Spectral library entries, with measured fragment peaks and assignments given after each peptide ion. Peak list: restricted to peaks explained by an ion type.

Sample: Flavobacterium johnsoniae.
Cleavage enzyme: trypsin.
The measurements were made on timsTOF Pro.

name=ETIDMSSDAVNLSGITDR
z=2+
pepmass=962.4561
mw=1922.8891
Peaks
326.174 : 5% [b3-H2O]
330.168 : 2% [int TID]
391.192 : 7% [y3]
441.197 : 9% [b4-H2O]
459.205 : 7% [b4]
504.275 : 2% [y4]
561.301 : 11% [y5]
572.240 : 5% [b5-H2O]
590.260 : 8% [b5]
648.329 : 25% [y6]
659.270 : 6% [b6-H2O]
677.279 : 4% [b6]
733.357 : 1% [y14++]
761.417 : 16% [y7]
764.303 : 2% [b7]
790.864 : 1% [y15++]
875.457 : 27% [y8]
879.331 : 3% [b8]
932.375 : 5% [b9-H2O]
950.379 : 7% [b9]
974.533 : 10% [y9]
1031.435 : 8% [b10-H2O]
1049.448 : 7% [b10]
1146.473 : 2% [b11-NH3]
1160.590 : 6% [y11]
1247.598 : 8% [y12]
1276.571 : 3% [b12]
1334.653 : 10% [y13]
1580.716 : 6% [y15]
1693.782 : 3% [y16]
1923.890 : 100% [p]
Confidence: 99%

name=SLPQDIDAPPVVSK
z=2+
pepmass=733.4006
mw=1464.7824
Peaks
333.213 : 23% [y3]
624.836 : 31% [y12-NH3++]
626.389 : 100% [y6]
654.347 : 16% [b6]
697.421 : 23% [y7]
812.444 : 71% [y8]
925.525 : 26% [y9]
1040.559 : 46% [y10]
1168.632 : 34% [y11]
Confidence: 99%

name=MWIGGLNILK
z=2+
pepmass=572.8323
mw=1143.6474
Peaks
260.197 : 4% [y2]
290.129 : 22% [a2]
318.127 : 16% [b2]
357.734 : 2% [y7++]
373.276 : 5% [y3]
414.266 : 2% [y8++]
431.214 : 2% [b3]
487.320 : 4% [y4]
498.799 : 4% [y9-NH3++]
640.397 : 1% [y6-NH3]
657.434 : 6% [y6]
714.450 : 100% [y7]
810.520 : 3% [y8-NH3]
827.533 : 75% [y8]
885.448 : 2% [b8]
1013.607 : 8% [y9]
Confidence: 99%

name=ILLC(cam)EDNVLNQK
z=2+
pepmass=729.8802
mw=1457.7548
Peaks
227.176 : 9% [b2]
340.254 : 9% [b3]
389.216 : 26% [y3]
502.298 : 11% [y4]
698.397 : 5% [y6-NH3]
715.415 : 20% [y6]
721.378 : 5% [p-NH3++]
830.441 : 20% [y7]
957.473 : 7% [b8]
959.485 : 15% [y8]
1070.554 : 9% [b9]
1119.518 : 100% [y9]
1214.575 : 5% [y10-H2O]
1232.577 : 94% [y10]
1345.668 : 18% [y11]
Confidence: 99%

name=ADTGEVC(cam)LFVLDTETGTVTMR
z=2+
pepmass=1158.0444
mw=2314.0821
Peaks
456.171 : 15% [b5-H2O]
474.184 : 27% [b5]
506.275 : 19% [y4]
555.233 : 30% [b6-H2O]
607.332 : 16% [y5]
664.344 : 32% [y6]
733.284 : 15% [b7]
846.382 : 23% [b8]
863.414 : 15% [y15-NH3++]
894.442 : 66% [y8]
993.429 : 33% [b9]
995.463 : 100% [y9]
1065.009 : 27% [y19++]
1092.500 : 65% [b10]
1110.504 : 58% [y10]
1205.583 : 32% [b11]
1469.721 : 14% [y13]
Confidence: 99%